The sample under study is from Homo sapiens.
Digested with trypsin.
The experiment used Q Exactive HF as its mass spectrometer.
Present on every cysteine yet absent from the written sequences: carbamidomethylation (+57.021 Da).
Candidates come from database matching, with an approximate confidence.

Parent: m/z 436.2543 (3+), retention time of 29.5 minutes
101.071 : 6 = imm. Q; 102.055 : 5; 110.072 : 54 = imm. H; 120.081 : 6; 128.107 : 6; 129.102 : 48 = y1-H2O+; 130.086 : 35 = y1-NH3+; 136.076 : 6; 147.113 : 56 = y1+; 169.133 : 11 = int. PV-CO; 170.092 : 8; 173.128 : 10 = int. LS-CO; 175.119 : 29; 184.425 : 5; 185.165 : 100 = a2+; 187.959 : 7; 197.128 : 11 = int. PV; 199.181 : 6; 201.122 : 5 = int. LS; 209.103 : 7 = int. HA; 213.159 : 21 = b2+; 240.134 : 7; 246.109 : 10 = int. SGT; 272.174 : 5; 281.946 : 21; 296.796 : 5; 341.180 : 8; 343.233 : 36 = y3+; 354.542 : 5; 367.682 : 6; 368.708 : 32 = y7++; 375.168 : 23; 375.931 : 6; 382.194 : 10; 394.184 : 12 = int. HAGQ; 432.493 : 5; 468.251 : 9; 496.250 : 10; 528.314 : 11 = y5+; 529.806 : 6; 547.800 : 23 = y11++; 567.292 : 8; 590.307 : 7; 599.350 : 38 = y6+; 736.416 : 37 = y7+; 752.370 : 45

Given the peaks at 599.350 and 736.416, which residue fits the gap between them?
The gap equals 137.066 and corresponds to histidine (H), which has a residue mass of 137.059.

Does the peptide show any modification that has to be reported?
Negative.

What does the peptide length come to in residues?
The peptide has 13 residues.

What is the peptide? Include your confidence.
VLSGTIHAGQPVK
Match probability: 99%

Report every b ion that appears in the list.
b2.

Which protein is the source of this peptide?
116 kDa U5 small nuclear ribonucleoprotein component (EFTUD2, Q15029), residues 496 to 508.

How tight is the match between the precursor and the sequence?
The calculated m/z is 436.2541, so the error is +0.4 ppm.

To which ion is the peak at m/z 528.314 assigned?
The ion y5+ accounts for m/z 528.314: the last 5 residues (GQPVK), charge 1+.